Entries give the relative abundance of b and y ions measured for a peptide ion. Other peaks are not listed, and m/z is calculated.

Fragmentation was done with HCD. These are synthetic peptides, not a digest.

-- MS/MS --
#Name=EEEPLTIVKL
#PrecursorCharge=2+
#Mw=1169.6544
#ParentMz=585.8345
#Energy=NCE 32
mz	Int.	assignment
132.102	0.07	y1
259.092	0.39	b2
260.197	0.74	y2
359.265	0.26	y3
392.271	0.57	y7 2+
472.349	0.28	y4
573.397	0.54	y5
686.481	0.19	y6
783.534	1.00	y7
912.576	0.21	y8

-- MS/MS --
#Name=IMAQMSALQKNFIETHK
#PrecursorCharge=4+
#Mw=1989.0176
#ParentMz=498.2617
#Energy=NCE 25
mz	Int.	assignment
147.113	0.08	y1
245.132	0.31	b2
284.172	0.02	y2
314.177	0.03	y5 2+
316.169	0.06	b3
385.219	0.10	y3
419.903	0.11	y10 3+
444.228	0.22	b4
472.593	0.06	y12 3+
508.780	0.08	y8 2+
514.262	0.41	y4
516.273	0.07	y13 3+
551.791	0.02	b10 2+
558.959	0.16	y14 3+
572.809	0.19	y9 2+
575.268	0.10	b5
582.638	0.73	y15 3+
608.812	0.13	b11 2+
615.311	0.02	b16 3+
626.318	0.48	y16 3+
629.351	0.36	y10 2+
662.300	0.02	b6
664.870	0.55	y11 2+
682.347	0.10	b12 2+
708.386	0.66	y12 2+
733.337	0.03	b7
773.906	1.00	y13 2+
774.414	0.86	y6
837.935	0.19	y14 2+
873.454	0.15	y15 2+
888.457	0.08	y7

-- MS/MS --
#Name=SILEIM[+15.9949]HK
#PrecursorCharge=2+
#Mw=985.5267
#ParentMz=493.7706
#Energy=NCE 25
mz	Int.	assignment
147.113	0.03	y1
201.123	0.45	b2
284.172	0.05	y2
314.207	0.09	b3
393.713	0.62	y6 2+
431.207	0.08	y3
443.250	0.04	b4
450.255	0.06	y7 2+
544.291	0.18	y4
673.334	0.36	y5
786.418	1.00	y6
840.428	0.01	b7

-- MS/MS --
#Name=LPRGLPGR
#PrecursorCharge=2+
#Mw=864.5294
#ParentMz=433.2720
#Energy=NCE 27
mz	Int.	assignment
175.119	0.63	y1
211.144	0.08	b2
232.140	0.08	y2
317.705	0.04	b6 2+
328.204	0.37	y6 2+
329.193	0.30	y3
367.245	0.20	b3
376.730	0.51	y7 2+
424.267	1.00	b4
442.277	0.07	y4
499.299	0.63	y5
537.351	0.61	b5
691.425	0.58	b7

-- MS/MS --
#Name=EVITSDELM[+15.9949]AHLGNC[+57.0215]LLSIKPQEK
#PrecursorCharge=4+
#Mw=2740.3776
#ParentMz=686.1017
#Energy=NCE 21
mz	Int.	assignment
229.118	0.21	b2
342.202	0.05	b3
443.250	0.01	b4
618.990	0.01	y16 3+
656.685	0.03	y17 3+
693.874	0.02	y12 2+
699.699	0.06	y18 3+
738.042	0.21	y19 3+
767.052	0.59	y20 3+
780.064	0.01	b21 3+
800.735	1.00	y21 3+
838.429	0.53	y22 3+
854.464	0.01	y15 2+
942.562	0.01	y8

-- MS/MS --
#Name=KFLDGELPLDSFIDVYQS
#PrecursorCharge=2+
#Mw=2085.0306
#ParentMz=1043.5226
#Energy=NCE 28
mz	Int.	assignment
106.050	0.02	y1
234.108	0.51	y2
276.171	0.03	b2
389.255	0.15	b3
397.172	0.57	y3
496.240	0.05	y4
504.282	0.12	b4
561.303	0.03	b5
564.800	0.05	b10 2+
608.316	0.12	b11 2+
611.267	0.04	y5
681.851	0.16	b12 2+
690.346	0.15	b6
738.393	0.17	b13 2+
795.906	0.62	b14 2+
803.430	1.00	b7
845.440	0.33	b15 2+
900.483	0.04	b8
926.972	0.09	b16 2+
991.001	0.08	b17 2+
1013.567	0.18	b9
1128.594	0.19	b10
1215.626	0.17	b11
1283.615	0.13	y11
1362.694	0.13	b12
1396.699	0.02	y12
1475.778	0.09	b13

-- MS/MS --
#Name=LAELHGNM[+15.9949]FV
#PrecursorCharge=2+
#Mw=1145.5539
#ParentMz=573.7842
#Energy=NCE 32
mz	Int.	assignment
118.086	0.24	y1
185.128	0.53	b2
265.155	0.44	y2
314.171	0.18	b3
368.193	0.26	b7 2+
412.190	0.07	y3
441.711	0.55	b8 2+
564.314	0.22	b5
621.336	0.09	b6
720.313	0.13	y6
735.378	0.50	b7
833.397	0.12	y7
882.414	1.00	b8
962.440	0.16	y8
1029.482	0.23	b9
1033.477	0.21	y9

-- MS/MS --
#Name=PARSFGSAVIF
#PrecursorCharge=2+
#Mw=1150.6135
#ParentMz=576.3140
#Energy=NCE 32
mz	Int.	assignment
166.086	0.29	y1
279.170	0.36	y2
308.664	0.01	b6 2+
325.198	0.03	b3
352.180	0.10	b7 2+
387.698	0.56	b8 2+
437.233	0.14	b9 2+
559.299	0.01	b5
616.320	0.02	b6
703.352	0.07	b7
774.389	0.76	b8
873.458	1.00	b9
986.542	0.10	b10

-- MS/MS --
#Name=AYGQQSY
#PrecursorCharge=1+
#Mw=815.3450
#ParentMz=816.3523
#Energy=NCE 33
mz	Int.	assignment
182.081	0.53	y1
235.108	1.00	b2
269.113	0.34	y2
292.129	0.27	b3
397.172	0.30	y3
420.188	0.43	b4
548.246	0.21	b5

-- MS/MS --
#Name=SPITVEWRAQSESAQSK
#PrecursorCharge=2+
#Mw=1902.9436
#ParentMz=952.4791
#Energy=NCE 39
mz	Int.	assignment
147.113	0.47	y1
185.092	1.00	b2
234.145	0.77	y2
298.176	0.30	b3
362.203	0.17	y3
399.224	0.33	b4
433.241	0.16	y4
520.273	0.23	y5
736.347	0.14	y7
969.515	0.19	b8
1277.623	0.34	y11
1406.666	0.37	y12
1505.734	0.21	y13

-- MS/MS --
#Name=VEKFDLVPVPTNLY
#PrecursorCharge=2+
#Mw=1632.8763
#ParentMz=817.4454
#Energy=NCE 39
mz	Int.	assignment
182.081	0.50	y1
229.118	0.58	b2
295.165	0.31	y2
357.213	0.34	b3
409.208	0.41	y3
416.234	0.02	b7 2+
464.761	0.05	b8 2+
504.282	0.65	b4
510.256	0.08	y4
607.309	1.00	y5
619.309	0.50	b5
706.377	0.04	y6
732.393	0.46	b6
831.461	0.57	b7
902.498	0.02	y8
928.514	0.21	b8
1027.582	0.22	b9
1225.683	0.01	b11

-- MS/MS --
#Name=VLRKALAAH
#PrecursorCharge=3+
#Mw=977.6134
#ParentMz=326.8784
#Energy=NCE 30
mz	Int.	assignment
156.077	1.00	y1
213.160	0.01	b2
227.114	0.21	y2
284.700	0.09	b5 2+
298.151	0.19	y3
369.261	0.03	b3
383.738	0.09	y7 2+
411.235	0.07	y4
440.280	0.43	y8 2+
482.272	0.03	y5
497.356	0.09	b4
568.393	0.05	b5
610.367	0.02	y6

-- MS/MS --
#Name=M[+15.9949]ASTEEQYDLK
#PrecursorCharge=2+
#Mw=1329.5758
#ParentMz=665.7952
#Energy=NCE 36
mz	Int.	assignment
147.113	0.39	y1
219.080	1.00	b2
260.197	0.65	y2
306.112	0.13	b3
375.224	0.32	y3
407.159	0.18	b4
536.202	0.09	b5
538.287	0.39	y4
665.245	0.06	b6
666.346	0.22	y5
795.388	0.32	y6
924.431	0.24	y7
1025.479	0.29	y8
1112.511	0.39	y9
1183.548	0.13	y10

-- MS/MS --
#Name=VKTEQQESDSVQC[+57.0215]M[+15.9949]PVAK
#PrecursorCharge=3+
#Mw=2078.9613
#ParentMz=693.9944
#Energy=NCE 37
mz	Int.	assignment
147.113	0.18	y1
159.113	0.15	y3 2+
218.150	0.47	y2
228.171	0.17	b2
317.218	0.06	y3
329.218	0.04	b3
357.693	0.02	b6 2+
361.172	0.04	y6 2+
414.271	1.00	y4
422.214	0.03	b7 2+
425.202	0.06	y7 2+
458.261	0.06	b4
465.730	0.01	b8 2+
523.243	0.07	b9 2+
561.307	0.22	y5
566.759	0.04	b10 2+
575.765	0.01	y10 2+
586.320	0.10	b5
680.323	0.02	b12 2+
714.378	0.12	b6
721.337	0.46	y6
843.421	0.13	b7
849.396	0.36	y7
930.453	0.05	b8
948.464	0.05	y8
1035.496	0.03	y9
1045.480	0.15	b9
1132.512	0.15	b10
1150.523	0.02	y10
1231.580	0.04	b11
1237.555	0.01	y11